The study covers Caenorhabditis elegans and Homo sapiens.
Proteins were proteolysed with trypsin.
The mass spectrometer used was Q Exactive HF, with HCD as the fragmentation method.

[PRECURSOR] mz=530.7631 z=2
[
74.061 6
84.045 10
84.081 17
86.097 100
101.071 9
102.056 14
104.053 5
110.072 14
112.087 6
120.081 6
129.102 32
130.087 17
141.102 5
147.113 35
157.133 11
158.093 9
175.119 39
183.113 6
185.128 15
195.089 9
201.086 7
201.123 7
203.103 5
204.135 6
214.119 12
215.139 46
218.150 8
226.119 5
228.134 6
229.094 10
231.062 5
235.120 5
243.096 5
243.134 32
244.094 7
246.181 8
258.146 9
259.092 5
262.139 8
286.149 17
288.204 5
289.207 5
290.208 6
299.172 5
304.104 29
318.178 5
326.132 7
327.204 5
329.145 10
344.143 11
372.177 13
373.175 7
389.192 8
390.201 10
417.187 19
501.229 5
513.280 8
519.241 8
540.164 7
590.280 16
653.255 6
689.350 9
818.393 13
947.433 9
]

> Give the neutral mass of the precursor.
Subtract 1.00728 from the m/z and multiply the result by 2: 1059.512 Da.

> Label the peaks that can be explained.
147.113 (y1 +K); 262.139 (y2 +D); 390.201 (y3 +Q); 519.241 (y4 +E); 590.280 (y5 +A); 689.350 (y6 +V); 818.393 (y7 +E); 947.433 (y8 +E); 243.134 (b2 +IE); 372.177 (b3 +E); 129.102 (y1-H2O); 130.087 (y1-NH3); 373.175 (y3-NH3); 501.229 (y4-H2O); 215.139 (a2); 201.086 (int(AE)); 244.094 (int(QD)); 259.092 (int(EE)); 329.145 (int(AEQ)); 84.045 (E-H2O immonium); 84.081 (K-NH3 immonium); 86.097 (L/I immonium); 101.071 (Q immonium); 102.056 (E immonium)

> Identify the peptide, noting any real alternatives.
IEEVAEQDK (0.99)

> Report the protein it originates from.
Calponin homology domain-containing protein (chdp-1, P91027, Caenorhabditis elegans), residues 8 to 16.